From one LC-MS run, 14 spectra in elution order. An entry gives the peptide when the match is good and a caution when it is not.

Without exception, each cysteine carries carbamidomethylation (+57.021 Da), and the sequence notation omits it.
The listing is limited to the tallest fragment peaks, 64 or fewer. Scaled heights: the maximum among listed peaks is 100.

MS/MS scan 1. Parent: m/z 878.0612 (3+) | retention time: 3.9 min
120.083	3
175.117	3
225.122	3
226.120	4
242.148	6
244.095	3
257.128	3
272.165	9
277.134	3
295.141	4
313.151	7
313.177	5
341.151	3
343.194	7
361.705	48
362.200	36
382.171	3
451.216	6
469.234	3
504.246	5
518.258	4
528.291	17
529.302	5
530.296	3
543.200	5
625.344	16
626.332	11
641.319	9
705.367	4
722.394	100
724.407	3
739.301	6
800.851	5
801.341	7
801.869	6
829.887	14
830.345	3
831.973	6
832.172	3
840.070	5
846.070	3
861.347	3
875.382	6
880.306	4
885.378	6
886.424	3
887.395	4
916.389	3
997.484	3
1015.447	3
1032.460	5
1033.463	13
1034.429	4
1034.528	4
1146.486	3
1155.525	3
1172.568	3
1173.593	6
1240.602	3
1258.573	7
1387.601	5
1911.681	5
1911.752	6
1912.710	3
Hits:
1. IQTPQDSDFPQSSS(+79.97)PSQPPPQQR - 65%
2. IQTPQDSDFPQSS(+79.97)SPSQPPPQQR - 20%
Assignments (best match):
mz,ion
722.394,y6
361.705,y6++
528.291,y4
625.344,y5
343.194,b3
313.151,internal PQS
242.148,b2
885.378,b8
313.177,y5++
543.200,internal PQDSD
1032.460,b9
800.851,y14++
1034.528,y9
705.367,y6-NH3
295.141,internal PQS-H2O
175.117,y1
1015.447,b9-NH3
120.083,imm F
225.122,b2-NH3

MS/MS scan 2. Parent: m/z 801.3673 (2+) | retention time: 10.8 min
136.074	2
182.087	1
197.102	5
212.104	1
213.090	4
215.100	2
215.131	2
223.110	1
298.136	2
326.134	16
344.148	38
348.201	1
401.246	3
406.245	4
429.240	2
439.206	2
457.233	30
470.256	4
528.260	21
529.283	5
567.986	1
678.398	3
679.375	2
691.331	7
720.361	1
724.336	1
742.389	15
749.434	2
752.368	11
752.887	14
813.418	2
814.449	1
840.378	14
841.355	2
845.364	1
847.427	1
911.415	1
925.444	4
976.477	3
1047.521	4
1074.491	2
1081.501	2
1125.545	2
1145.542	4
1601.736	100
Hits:
1. (+42.01)-ATELAYAPPM(+15.99)KS(+79.97)GK - 99%
PTMs: acetylation on the N-terminus, oxidation on M10 and phosphorylation on S12
Matched intensity: 66%
Order not fixed by the main ion series: A1-T2, P8-K14
Assignments:
mz,ion
1601.736,prec
344.148,b3
457.233,b4
326.134,b3-H2O
742.389,y7-H3PO4
840.378,y7
691.331,b6
1047.521,y10-H3PO4
136.074,imm Y
215.100,b2
429.240,a4
1074.491,y9
911.415,y8

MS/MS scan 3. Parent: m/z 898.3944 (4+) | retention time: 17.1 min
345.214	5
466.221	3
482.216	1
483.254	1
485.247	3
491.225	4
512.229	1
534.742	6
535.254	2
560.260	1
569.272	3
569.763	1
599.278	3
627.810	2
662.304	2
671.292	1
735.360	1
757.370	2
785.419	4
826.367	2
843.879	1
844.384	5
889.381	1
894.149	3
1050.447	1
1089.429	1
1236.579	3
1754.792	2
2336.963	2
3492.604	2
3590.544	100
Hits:
1. RGGVDNASSHSSVSGATDSFSGLNLDKDDDSS(+79.97)PTK - 20%
2. RGGVDNASSHSSVS(+79.97)GATDSFSGLNLDKDDDSSPTK - 15%
3. RGGVDNASSHSS(+79.97)VSGATDSFSGLNLDKDDDSSPTK - 10%
Assignments (best match):
mz,ion
3590.544,prec
534.742,b11++
345.214,y3
844.384,b9
491.225,b10++
485.247,b5
1236.579,b13-H2O
894.149,prec-NH3++++
599.278,b6
826.367,b9-H2O
757.370,b8
2336.963,y22
662.304,b14-H2O++
1754.792,b19-H2O
482.216,b10-H2O++
1050.447,b11-H2O

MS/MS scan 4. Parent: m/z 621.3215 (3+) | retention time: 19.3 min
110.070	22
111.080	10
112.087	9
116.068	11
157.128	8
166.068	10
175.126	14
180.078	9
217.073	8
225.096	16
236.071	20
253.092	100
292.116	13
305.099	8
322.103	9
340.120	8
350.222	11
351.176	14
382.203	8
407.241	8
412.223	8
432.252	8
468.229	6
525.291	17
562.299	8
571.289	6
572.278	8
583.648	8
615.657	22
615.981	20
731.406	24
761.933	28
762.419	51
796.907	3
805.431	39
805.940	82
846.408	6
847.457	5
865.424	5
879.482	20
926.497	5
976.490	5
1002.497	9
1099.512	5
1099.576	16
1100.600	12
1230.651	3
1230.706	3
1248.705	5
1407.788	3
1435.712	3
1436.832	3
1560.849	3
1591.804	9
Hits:
1. DHSGPLRPGVDAVESAVR - 90%
PTMs: none
Matched intensity: 39%
Order not fixed by the main ion series: D1-H2, G4-R7, P8-D11, A12-E14, S15-R18
Assignments:
mz,ion
253.092,b2
805.431,y16++
761.933,y15++
731.406,y7
110.070,imm H
615.657,prec-NH3+++
1099.576,y11
225.096,a2
112.087,imm R-NH3
340.120,b3
382.203,b7++
432.252,y4

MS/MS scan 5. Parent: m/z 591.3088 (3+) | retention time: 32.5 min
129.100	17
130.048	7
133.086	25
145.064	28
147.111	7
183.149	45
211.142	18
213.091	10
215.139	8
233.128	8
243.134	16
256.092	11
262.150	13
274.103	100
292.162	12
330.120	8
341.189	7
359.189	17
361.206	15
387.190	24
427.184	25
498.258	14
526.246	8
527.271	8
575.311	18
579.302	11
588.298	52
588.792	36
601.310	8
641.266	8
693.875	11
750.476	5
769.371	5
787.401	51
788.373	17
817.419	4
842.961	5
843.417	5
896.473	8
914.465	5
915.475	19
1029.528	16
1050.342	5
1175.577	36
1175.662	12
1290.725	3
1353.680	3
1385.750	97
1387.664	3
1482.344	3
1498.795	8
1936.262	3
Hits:
1. SGEIPIPYKPDVDVDK - 90%
PTMs: none
Matched intensity: 63%
Order not fixed by the main ion series: S1-E3, P5-I6, P7-Y8, K9-D11, V12-D13, V14-D15
Assignments:
mz,ion
274.103,b3
1385.750,y12
588.298,y10++
183.149,internal IP-CO
1175.577,y10
427.184,internal PDVD
387.190,b4
915.475,y8
575.311,y5
211.142,internal IP
359.189,a4
129.100,y1-H2O
243.134,internal EI
361.206,y3
292.162,internal YK
256.092,b3-H2O
579.302,y10-H2O++
1498.795,y13
215.139,internal EI-CO
526.246,internal PDVDV
147.111,y1
769.371,y7-H2O

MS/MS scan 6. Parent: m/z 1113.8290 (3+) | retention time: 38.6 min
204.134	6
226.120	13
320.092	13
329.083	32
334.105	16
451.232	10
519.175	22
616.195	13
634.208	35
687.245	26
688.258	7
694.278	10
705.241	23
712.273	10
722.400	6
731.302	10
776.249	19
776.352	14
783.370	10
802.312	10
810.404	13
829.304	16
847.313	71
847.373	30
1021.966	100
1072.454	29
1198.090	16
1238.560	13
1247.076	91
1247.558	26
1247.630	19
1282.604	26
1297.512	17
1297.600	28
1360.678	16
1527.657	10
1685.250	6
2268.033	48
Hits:
1. AM(+15.99)DGQDAAAPQPGAPPHPSS(+79.97)PLTQQAM(+15.99)ELEGK - 75%
2. AM(+15.99)DGQDAAAPQPGAPPHPS(+79.97)SPLTQQAM(+15.99)ELEGK - 15%
Assignments (best match):
mz,ion
1021.966,y18++
1247.076,y23++
847.313,b9
2268.033,y21
634.208,b6
847.373,y15-H2O++
1072.454,b11
1282.604,y24++
687.245,b7-H2O
705.241,b7
1198.090,y23-H3PO4++
334.105,b3
829.304,b9-H2O
1360.678,y12
776.352,y7-NH3
616.195,b6-H2O
226.120,internal PQ
320.092,internal M(+15.99)DG
1238.560,y23-NH3++
451.232,internal PQPGA
1527.657,y13
204.134,y2

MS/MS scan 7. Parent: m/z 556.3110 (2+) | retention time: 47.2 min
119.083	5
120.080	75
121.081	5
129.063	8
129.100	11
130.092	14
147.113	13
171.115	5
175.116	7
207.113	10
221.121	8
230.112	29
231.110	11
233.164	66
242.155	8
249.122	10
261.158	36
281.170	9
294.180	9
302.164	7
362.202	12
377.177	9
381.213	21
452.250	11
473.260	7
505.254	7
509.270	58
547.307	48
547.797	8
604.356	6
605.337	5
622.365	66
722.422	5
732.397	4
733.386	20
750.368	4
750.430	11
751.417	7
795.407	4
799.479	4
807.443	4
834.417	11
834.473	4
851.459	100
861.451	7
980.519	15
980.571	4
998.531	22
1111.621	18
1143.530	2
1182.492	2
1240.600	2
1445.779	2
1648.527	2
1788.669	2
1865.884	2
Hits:
1. LFTQLGASFK - 99%
PTMs: none
Matched intensity: 66%
Order not fixed by the main ion series: Q4-L5
Assignments:
mz,ion
851.459,y8
120.080,imm F
233.164,a2
509.270,y5
547.307,prec-H2O++
261.158,b2
230.112,internal TQ
998.531,y9
381.213,y3
733.386,y7-NH3
980.519,y9-H2O
147.113,y1
362.202,b3
231.110,internal FT-H2O
452.250,y4
249.122,internal FT
294.180,y2
547.797,prec-NH3++
605.337,y6-NH3
732.397,y7-H2O

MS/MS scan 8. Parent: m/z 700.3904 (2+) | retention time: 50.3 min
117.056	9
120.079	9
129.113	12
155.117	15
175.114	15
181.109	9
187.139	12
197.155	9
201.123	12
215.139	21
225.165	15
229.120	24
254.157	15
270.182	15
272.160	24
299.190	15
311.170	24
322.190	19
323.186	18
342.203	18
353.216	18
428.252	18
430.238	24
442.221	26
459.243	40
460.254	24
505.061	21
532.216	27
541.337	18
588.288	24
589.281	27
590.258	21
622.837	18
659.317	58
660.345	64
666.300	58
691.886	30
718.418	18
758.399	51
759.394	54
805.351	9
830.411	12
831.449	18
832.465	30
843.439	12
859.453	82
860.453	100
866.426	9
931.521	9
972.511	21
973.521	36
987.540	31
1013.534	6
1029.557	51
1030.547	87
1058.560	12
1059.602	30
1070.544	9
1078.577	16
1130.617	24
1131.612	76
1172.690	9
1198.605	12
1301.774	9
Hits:
1. VGLTGLTVAEHFR - 99%
PTMs: none
Matched intensity: 34%
Order not fixed by the main ion series: V1-L3, F12-R13
Assignments:
mz,ion
859.453,y7
659.317,y5
758.399,y6
1029.557,y9
459.243,y3
691.886,prec-NH3++
442.221,y3-NH3
272.160,internal GLT
588.288,y4
1130.617,y10
972.511,y8
322.190,y2
353.216,b4-H2O
428.252,b5
541.337,b6
1078.577,b11
270.182,b3
129.113,imm R
120.079,imm F

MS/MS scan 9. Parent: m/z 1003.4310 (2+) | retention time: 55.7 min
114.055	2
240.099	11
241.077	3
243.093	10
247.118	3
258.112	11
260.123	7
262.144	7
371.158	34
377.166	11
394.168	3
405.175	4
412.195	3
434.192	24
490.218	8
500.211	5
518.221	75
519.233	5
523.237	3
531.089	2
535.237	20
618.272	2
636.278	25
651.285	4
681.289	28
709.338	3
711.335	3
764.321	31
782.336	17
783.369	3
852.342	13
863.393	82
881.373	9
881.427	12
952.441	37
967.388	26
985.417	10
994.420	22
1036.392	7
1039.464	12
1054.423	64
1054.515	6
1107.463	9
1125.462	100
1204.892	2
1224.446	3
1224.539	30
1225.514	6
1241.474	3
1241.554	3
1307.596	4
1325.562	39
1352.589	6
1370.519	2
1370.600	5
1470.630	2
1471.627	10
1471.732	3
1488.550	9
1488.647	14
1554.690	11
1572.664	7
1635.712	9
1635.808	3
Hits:
1. (+42.01)-AEQFYTVASDSETTGDDK - 99%
PTMs: acetylation on the N-terminus
Matched intensity: 84%
Order not fixed by the main ion series: E2-Q3, D17-K18
Assignments:
mz,ion
1125.462,y11
863.393,b7-H2O
518.221,b4
1054.423,y10
1325.562,y13
952.441,b8
371.158,b3
764.321,b6-H2O
1224.539,y12
681.289,b5
967.388,y9
636.278,y6
434.192,y4
994.420,prec-H2O++
535.237,y5
782.336,b6
1488.647,y14
852.342,y8
1039.464,b9
1554.690,b14-H2O
377.166,y3
1471.627,b13
1635.712,y15
1107.463,y11-H2O
260.123,internal TTG
1036.392,y10-H2O
1572.664,b14
262.144,y2
1352.589,b12-H2O
500.211,b4-H2O
1370.600,b12
405.175,internal EQF
1241.554,b11
114.055,b1
618.272,y6-H2O
1470.630,y14-H2O

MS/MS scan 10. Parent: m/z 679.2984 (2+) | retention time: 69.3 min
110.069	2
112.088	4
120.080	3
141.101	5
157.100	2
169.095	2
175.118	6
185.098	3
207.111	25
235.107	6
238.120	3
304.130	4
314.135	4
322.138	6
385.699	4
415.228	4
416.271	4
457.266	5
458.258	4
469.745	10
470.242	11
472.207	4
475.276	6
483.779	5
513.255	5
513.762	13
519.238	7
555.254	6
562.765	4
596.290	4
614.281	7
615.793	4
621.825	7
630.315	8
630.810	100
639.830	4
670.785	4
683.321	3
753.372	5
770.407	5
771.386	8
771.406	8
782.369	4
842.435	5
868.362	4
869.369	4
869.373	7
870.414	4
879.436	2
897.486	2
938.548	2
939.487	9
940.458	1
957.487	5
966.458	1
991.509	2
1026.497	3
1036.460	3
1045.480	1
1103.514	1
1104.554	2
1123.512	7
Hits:
1. SFSPAPT(+79.97)DSGRR - 45%
2. SFSPAPTDS(+79.97)GRR - 40%
Assignments (best match):
mz,ion
207.111,a2
469.745,y9-H3PO4++
475.276,y4
322.138,b3
175.118,y1
235.107,b2
457.266,y4-H2O
513.255,y10-H3PO4++
868.362,y7
869.369,y7 M+1
112.088,imm R-NH3
304.130,b3-H2O
385.699,y7-H3PO4++
670.785,prec-NH3++
120.080,imm F
1036.460,y9

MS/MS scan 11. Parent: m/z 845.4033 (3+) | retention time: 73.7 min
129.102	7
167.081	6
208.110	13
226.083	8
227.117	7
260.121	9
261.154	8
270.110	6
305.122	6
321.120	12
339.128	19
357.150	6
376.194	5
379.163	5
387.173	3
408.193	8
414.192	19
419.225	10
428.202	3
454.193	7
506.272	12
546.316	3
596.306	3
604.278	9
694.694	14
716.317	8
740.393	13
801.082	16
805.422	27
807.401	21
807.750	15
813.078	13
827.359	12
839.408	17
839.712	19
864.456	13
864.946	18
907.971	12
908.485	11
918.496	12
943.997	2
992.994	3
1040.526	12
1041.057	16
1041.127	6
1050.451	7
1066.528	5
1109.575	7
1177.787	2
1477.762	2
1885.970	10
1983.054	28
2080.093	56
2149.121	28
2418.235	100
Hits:
1. (+42.01)-ASSS(+79.97)PPASSRPPGPFALGLESSANK - 55%
2. (+42.01)-ASS(+79.97)SPPASSRPPGPFALGLESSANK - 20%
3. (+42.01)-AS(+79.97)SSPPASSRPPGPFALGLESSANK - 15%
Assignments (best match):
mz,ion
2080.093,y21
2149.121,y22-H3PO4
1983.054,y20
839.712,prec-NH3+++
839.408,prec-H2O+++
864.456,y17++
1040.526,y21++
918.496,y9
907.971,y18++
419.225,y4
1885.970,y19
260.121,a3
261.154,y2
129.102,y1-H2O
454.193,b5-H3PO4
270.110,b3-H2O

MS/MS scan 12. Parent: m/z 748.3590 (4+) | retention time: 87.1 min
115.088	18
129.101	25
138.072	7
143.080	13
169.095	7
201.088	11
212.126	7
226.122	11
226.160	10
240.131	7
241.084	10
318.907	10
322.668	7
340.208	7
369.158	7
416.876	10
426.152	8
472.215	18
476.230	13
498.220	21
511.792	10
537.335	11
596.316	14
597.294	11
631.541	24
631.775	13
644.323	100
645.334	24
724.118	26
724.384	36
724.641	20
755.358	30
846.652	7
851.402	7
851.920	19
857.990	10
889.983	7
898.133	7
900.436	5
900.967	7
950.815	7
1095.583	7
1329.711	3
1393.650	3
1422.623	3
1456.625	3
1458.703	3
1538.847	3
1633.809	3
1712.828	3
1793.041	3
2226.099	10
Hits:
1. AAEEAPKVEEQKPQPS(+79.97)PPPQQPAAEEK - 60%
Assignments:
mz,ion
644.323,y6
755.358,y7-NH3
129.101,y1-H2O
645.334,internal PPPQQP
498.220,internal PAAEE
115.088,a2
143.080,b2
476.230,y4
240.131,internal PAA
322.668,y6++
900.436,y8
1422.623,b26++

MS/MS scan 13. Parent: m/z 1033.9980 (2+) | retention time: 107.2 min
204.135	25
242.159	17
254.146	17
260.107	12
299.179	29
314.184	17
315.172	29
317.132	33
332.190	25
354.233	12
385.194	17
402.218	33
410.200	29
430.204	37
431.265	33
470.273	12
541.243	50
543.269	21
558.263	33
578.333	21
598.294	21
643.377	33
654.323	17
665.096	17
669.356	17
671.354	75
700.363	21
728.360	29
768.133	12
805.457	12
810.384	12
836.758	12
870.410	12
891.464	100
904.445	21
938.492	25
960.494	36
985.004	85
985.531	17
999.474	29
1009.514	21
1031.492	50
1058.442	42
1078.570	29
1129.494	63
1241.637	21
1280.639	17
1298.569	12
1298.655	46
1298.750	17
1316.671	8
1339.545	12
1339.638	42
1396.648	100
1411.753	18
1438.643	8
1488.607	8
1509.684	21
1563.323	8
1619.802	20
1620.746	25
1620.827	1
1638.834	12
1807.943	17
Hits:
1. MQGIQLGPIAS(+79.97)PESFVQGK - 95%
PTMs: phosphorylation on S11
Matched intensity: 64%
Order not fixed by the main ion series: M1-Q2, P8-I9, P12-S14, G18-K19
Assignments:
mz,ion
891.464,y8
1396.648,y13
985.004,prec-H3PO4++
671.354,b6
1129.494,y10
541.243,b5-NH3
1298.655,y13-H3PO4
1058.442,y9
1339.638,y12
430.204,b4
960.494,y9-H3PO4
402.218,a4
317.132,b3
431.265,y4
558.263,b5
315.172,y3-NH3
1078.570,b11-H3PO4
1620.746,y15-NH3
204.135,y2
332.190,y3
1241.637,y12-H3PO4
578.333,y5
904.445,y17++
1619.802,y15-H2O
1411.753,y14-H3PO4
314.184,y3-H2O
654.323,b6-NH3
260.107,b2
810.384,y15-H2O++

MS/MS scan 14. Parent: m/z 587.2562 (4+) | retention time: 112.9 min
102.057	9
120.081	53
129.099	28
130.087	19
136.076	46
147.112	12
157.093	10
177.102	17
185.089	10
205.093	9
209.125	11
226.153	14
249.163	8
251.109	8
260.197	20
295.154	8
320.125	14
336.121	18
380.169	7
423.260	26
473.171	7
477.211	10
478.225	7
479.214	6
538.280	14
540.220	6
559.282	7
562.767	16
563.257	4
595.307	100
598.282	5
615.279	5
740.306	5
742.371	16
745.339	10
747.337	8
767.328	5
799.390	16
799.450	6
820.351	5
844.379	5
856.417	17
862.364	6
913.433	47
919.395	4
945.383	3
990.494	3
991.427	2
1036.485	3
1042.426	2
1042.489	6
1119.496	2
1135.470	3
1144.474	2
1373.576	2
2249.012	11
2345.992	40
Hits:
1. KPS(+79.97)GGSHGGKDESEGGGFGDYLK - 55%
2. KPSGGS(+79.97)HGGKDESEGGGFGDYLK - 45%
Assignments (best match):
mz,ion
595.307,y5
120.081,imm F
913.433,y9
136.076,imm Y
2345.992,prec
423.260,y3
260.197,y2
130.087,y1-NH3
856.417,y8
799.390,y7
562.767,prec-H3PO4++++
742.371,y6
538.280,y4
226.153,b2
320.125,internal FGD
147.112,y1
209.125,b2-NH3
747.337,b9-H3PO4
1042.489,y10
1119.496,b12-H3PO4
1373.576,y13

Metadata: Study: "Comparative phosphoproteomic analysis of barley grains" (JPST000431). Sample details: organism: Hordeum vulgare; material: seed embryo; extract: phosphopeptide enrichment (HAMMOC). Proteins were subjected to digestion with trypsin. Instrument used: TripleTOF 5600.